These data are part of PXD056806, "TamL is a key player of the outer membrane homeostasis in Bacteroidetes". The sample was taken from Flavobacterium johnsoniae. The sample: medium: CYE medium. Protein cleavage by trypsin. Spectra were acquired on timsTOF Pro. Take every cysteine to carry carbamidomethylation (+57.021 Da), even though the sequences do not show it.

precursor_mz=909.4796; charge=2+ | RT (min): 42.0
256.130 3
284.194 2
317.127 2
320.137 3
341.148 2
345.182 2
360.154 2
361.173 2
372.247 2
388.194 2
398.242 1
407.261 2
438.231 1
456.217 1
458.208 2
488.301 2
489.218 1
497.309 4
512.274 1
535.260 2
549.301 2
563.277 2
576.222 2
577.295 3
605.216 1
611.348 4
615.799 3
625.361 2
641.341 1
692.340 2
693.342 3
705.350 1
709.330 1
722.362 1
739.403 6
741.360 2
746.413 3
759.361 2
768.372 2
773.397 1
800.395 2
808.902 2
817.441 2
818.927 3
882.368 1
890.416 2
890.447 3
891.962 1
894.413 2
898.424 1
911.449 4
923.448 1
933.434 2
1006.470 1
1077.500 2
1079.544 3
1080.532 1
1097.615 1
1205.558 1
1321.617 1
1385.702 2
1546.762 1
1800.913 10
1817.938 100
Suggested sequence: LAVNVNQPNFSTEEKK (prob. 0.90)
Mods: none
Calculated mass: 1816.9319 Da
Precursor mass error: +7.0 ppm
Cleavages seen: 5 of 15
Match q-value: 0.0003
Protein's organism: Flavobacterium johnsoniae
Residues whose order the peaks leave open: L1-V3, P8-K16
Ion assignments: {"parent": 1817.938, "b7": 739.403, "b5": 497.309, "b6": 611.348, "y9": 1079.544, "y13-NH3++": 759.361, "b3": 284.194, "y14-NH3++": 808.902, "b10-NH3": 1080.532, "y11": 1321.617, "b4": 398.242}